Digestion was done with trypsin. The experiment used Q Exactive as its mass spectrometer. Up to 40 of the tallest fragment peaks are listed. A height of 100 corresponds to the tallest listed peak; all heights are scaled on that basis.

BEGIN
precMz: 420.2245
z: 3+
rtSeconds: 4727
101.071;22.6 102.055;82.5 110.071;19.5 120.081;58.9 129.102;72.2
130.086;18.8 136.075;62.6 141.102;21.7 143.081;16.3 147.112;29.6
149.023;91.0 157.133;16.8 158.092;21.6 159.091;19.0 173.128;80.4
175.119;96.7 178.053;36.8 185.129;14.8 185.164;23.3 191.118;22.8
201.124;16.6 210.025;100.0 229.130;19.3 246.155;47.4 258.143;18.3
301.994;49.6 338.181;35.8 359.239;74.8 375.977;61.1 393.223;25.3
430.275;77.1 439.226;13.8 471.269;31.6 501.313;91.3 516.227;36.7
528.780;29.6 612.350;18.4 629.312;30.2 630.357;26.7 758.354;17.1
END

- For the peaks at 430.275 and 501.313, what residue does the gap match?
  Gap 71.038: alanine (A), residue mass 71.037.

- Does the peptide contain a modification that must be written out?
  Yes, it bears carbamidomethylation on C4.

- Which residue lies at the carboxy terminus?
  Arginine (R)

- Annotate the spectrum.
  175.119  y(1)
501.313  y(5)
430.275  y(4)
359.239  y(3)
246.155  y(2)
158.092  y(1)-NH3
229.130  y(2)-NH3
758.354  b(6)

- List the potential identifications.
  MPRC(+57.02)RGAALAR, 99%